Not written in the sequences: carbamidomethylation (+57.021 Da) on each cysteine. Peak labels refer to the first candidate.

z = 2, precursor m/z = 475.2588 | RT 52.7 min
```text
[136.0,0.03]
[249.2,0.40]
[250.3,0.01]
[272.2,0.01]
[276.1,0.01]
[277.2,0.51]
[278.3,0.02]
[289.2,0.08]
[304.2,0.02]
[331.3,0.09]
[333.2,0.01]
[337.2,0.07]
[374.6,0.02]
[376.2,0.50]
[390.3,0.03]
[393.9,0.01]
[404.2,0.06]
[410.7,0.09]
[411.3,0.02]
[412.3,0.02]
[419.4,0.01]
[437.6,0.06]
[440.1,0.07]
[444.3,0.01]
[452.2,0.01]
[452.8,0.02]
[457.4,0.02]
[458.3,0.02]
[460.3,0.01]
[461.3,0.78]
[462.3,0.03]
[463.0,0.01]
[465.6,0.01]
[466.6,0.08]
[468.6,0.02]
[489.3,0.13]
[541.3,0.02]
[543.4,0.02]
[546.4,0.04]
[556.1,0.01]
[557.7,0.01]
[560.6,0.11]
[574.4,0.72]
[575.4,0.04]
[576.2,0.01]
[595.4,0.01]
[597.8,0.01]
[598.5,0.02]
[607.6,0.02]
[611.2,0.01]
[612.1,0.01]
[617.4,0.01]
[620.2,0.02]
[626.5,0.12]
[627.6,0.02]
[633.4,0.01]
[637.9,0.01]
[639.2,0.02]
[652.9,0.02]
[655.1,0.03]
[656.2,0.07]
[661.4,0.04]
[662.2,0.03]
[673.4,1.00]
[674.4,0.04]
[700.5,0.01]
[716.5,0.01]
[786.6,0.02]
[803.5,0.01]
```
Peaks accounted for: y6 673.4; y4 461.3; y5 574.4; b2 277.2; b3 376.2; a2 249.2; b4 489.3; y2 289.2; y6++ 337.2; y3 404.2; y6 iso1 674.4; y5 iso1 575.4; b6 661.4; b5 546.4; y4 iso1 462.3; y7 786.6
Call: YLVLGDNR
Certainty: 0.99
Lower-ranked matches: none found
Chemical formula: C42H68N12O13
Error: +0.2 ppm
Share of listed intensity explained: 76%
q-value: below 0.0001
Order not shown by the fragments: N7-R8

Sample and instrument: Sample: Staphylococcus aureus subsp. aureus str. Newman. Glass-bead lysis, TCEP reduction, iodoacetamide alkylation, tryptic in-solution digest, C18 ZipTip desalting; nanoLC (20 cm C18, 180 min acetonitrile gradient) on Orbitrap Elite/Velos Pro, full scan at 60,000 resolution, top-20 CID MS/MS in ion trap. Sample conditions: strain: Newman; material: cells; medium: chemically defined medium without methionine; treatment: methionine addition after methionine deprivation; dose: 10 mM methionine; time: 240 min after methionine addition; method: Orbitrap Elite, label-free. The enzyme used for digestion was trypsin. Fragmentation method: CID. Fragment m/z values are accurate only to about 0.5.